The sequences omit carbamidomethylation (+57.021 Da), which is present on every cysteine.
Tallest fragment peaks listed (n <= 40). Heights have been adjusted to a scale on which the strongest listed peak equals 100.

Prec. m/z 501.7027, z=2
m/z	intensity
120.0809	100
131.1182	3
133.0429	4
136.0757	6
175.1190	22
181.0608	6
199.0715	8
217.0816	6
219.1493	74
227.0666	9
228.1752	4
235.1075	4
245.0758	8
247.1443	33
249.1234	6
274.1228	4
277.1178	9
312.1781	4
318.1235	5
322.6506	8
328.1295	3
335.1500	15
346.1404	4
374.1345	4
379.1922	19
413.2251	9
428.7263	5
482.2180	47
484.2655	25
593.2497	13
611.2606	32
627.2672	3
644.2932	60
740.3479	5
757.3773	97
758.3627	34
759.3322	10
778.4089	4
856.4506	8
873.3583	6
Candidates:
* EDFEFCR (almost certain)
Error: -0.4 ppm | Cleavages seen: 6 of 6 | Protein: Alpha-mannosidase (MAN2B1, A0A3Q2L4I6) | Protein positions: 490-496 | Taxon: Equus caballus
Fragment matches: [(120.0809, "immonium F"), (133.0429, "immonium C(cam)"), (175.1190, "y1"), (217.0816, "a2"), (227.0666, "b2-H2O"), (245.0758, "b2"), (318.1235, "y2-NH3"), (335.1500, "y2"), (374.1345, "b3-H2O"), (482.2180, "y3"), (593.2497, "y4-H2O"), (611.2606, "y4"), (873.3583, "y6")]

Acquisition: The specimen is from Equus caballus. Experimental condition: material: seminal plasma. Peptides were produced with trypsin as the protease. Fragment spectra were generated by HCD and measured on Q Exactive HF.